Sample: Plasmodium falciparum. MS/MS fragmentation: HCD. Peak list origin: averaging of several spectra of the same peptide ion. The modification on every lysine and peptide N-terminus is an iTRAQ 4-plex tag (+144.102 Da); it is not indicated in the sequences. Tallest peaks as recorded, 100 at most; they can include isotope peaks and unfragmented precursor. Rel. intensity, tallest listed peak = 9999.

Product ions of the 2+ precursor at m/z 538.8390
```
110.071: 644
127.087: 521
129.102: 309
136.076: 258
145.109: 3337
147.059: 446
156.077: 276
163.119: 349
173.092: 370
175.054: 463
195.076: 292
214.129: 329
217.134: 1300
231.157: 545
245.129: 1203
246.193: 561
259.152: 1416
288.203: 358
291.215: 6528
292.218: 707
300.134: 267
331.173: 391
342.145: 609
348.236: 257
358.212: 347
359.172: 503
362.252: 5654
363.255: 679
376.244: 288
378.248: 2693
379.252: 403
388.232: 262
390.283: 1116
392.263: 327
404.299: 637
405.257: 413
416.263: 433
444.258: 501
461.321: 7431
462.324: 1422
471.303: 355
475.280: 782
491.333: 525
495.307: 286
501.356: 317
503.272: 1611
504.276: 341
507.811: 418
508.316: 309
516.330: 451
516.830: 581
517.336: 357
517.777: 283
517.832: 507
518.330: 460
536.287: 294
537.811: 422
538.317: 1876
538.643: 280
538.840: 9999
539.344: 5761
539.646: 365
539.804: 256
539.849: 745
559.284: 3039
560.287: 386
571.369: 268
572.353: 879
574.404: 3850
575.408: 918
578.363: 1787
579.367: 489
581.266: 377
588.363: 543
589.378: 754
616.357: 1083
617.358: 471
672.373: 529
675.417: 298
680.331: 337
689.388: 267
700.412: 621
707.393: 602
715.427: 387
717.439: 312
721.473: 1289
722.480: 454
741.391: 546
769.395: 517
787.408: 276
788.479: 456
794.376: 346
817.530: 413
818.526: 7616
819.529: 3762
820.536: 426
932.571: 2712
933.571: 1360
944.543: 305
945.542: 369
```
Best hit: NPFIVAK
Probability: 0.99
Chemical formula: C46[13C]6H85N11[15N]2O11
Monoisotopic mass: 1075.6634 Da
Share of listed intensity explained: 63%
Bond coverage: 6 of 6
Marked peaks: 145.109 -> tag ion, 217.134 -> int PF-CO, 231.157 -> a1, 245.129 -> int PF, 259.152 -> b1, 291.215 -> y1, 292.218 -> y1 isotope, 358.212 -> int PFI, 362.252 -> y2, 363.255 -> y2 isotope, 461.321 -> y3, 462.324 -> y3 isotope, 475.280 -> a3, 503.272 -> b3, 504.276 -> b3 isotope, 538.840 -> precursor++, 539.344 -> precursor++ isotope, 539.849 -> precursor++ 2nd isotope, 574.404 -> y4, 575.408 -> y4 isotope, 588.363 -> a4, 616.357 -> b4, 617.358 -> b4 isotope, 715.427 -> b5, 721.473 -> y5, 722.480 -> y5 isotope, 818.526 -> y6, 819.529 -> y6 isotope, 820.536 -> y6 2nd isotope